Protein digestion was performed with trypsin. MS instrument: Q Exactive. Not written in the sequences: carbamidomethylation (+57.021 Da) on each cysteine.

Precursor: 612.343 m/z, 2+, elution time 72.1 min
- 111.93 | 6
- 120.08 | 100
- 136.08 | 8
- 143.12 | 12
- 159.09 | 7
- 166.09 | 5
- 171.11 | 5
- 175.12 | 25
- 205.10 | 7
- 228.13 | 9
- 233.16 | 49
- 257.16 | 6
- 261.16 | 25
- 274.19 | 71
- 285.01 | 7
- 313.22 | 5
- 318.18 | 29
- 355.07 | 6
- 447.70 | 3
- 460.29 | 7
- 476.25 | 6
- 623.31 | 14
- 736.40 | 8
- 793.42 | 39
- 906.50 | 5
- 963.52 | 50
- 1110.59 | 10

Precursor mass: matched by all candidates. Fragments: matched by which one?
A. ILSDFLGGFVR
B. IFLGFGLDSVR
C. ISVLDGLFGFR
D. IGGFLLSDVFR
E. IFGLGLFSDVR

E, that is, IFGLGLFSDVR.

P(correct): 0.99
Fragment ions: {"120.08": "imm F", "274.19": "y(2)+", "963.52": "y(9)+", "233.16": "a(2)+", "793.42": "y(7)+", "318.18": "b(3)+", "261.16": "b(2)+", "175.12": "y(1)+", "623.31": "y(5)+", "143.12": "internal GL-CO", "1110.59": "y(10)+", "228.13": "internal GLG", "736.40": "y(6)+", "205.10": "internal FG", "257.16": "y(2)-NH3+", "476.25": "y(4)+", "906.50": "y(8)+", "171.11": "internal GL"}